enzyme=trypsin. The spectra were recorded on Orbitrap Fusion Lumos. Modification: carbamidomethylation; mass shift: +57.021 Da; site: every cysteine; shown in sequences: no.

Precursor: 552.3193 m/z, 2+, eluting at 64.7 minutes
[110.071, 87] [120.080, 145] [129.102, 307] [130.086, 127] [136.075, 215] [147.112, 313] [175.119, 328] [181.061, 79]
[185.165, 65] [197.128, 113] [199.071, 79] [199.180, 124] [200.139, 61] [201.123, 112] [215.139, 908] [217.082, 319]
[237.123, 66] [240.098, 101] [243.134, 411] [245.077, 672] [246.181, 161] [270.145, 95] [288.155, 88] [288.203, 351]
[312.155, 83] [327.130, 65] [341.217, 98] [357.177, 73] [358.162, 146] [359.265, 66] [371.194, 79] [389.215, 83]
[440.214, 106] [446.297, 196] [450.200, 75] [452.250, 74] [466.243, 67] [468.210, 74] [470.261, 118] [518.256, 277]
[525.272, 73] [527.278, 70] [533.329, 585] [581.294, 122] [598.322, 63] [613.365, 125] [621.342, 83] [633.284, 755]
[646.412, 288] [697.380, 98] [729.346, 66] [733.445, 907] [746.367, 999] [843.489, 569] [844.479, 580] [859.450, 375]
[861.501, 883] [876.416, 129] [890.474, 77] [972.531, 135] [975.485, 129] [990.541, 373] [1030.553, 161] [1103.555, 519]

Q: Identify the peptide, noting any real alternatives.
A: LEQSLSSLVK
Certainty: 99%

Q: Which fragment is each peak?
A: 129.102 y1-H2O+, 130.086 y1-NH3+, 147.112 y1+, 201.123 internal-SL, 215.139 a2+, 243.134 b2+, 246.181 y2+, 270.145 internal-SLS-H2O, 288.155 internal-SLS, 359.265 y3+, 371.194 b3+, 440.214 b4-H2O+, 446.297 y4+, 533.329 y5+, 646.412 y6+, 733.445 y7+, 843.489 y8-H2O+, 844.479 y8-NH3+, 861.501 y8+, 972.531 y9-H2O+, 990.541 y9+
Probably co-isolated: DEIIDEVDR/2 at m/z 552.26, with 175.119 y1+, 245.077 b2+, 358.162 b3+, 389.215 y3+, 518.256 y4+, 633.284 y5+, 746.367 y6+, 859.450 y7+